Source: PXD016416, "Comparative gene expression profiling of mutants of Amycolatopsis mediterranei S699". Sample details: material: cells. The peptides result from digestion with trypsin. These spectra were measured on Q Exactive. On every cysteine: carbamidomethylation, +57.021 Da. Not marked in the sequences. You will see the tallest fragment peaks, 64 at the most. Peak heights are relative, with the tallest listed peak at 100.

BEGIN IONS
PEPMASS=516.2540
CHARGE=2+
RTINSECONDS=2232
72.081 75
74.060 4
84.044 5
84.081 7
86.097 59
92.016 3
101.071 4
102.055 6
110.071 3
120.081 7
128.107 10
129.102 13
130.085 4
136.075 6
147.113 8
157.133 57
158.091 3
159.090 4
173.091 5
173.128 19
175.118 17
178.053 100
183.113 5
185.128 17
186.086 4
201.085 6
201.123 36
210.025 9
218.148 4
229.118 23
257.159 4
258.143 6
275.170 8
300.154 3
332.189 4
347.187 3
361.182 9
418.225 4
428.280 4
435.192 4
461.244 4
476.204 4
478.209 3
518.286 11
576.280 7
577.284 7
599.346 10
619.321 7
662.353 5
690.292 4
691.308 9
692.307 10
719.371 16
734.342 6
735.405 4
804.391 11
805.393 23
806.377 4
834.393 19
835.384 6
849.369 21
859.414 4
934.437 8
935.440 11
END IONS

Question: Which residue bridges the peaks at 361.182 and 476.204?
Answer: A gap of 115.022 fits aspartate (D), residue mass 115.027.

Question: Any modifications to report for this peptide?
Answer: None to report.

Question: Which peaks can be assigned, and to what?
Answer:
y1 +R	175.118
y3 +GE	361.182
y4 +D	476.204
b2 +VE	229.118
y1-NH3	158.091
a2	201.123
imm. V	72.081
imm. E-H2O	84.044
imm. L/I	86.097
imm. E	102.055

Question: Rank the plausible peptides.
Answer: {"VELDVDGER": 0.99}
Probably co-isolated: ALDDGTWQK (2+), giving y1 147.113, b2 185.128, y2 275.170, b3 300.154, y5 619.321, y6 734.342, y7 849.369